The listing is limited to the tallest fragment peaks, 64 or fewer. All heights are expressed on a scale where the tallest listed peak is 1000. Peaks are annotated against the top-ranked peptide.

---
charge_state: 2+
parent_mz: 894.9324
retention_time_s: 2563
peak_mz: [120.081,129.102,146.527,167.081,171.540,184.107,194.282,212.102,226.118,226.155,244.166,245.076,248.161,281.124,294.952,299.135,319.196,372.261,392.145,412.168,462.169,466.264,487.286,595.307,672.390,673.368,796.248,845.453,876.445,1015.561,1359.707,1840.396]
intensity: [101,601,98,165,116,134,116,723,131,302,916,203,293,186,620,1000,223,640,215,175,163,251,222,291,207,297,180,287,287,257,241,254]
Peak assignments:
- 244.17: y2+
- 372.26: y3+
- 487.29: y4+
- 673.37: y5+
- 845.45: y7+
- 1015.56: y9+
- 1359.71: y12+
- 212.10: b2+
- 299.14: b3+
- 129.10: y1-H2O+
- 226.16: y2-H2O+
- 281.12: b3-H2O+
- 412.17: b4-H2O+
- 184.11: a2+
Call: PNSMTENGLTAWDKPK (confidence 99%)
Bond coverage: 9 of 15
Protein match: Thyroid hormone receptor beta (THRB, P10828)
Species: Homo sapiens
Precursor neutral mass: 1787.850 Da

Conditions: The sample was prepared from Homo sapiens. The fragments were produced by HCD.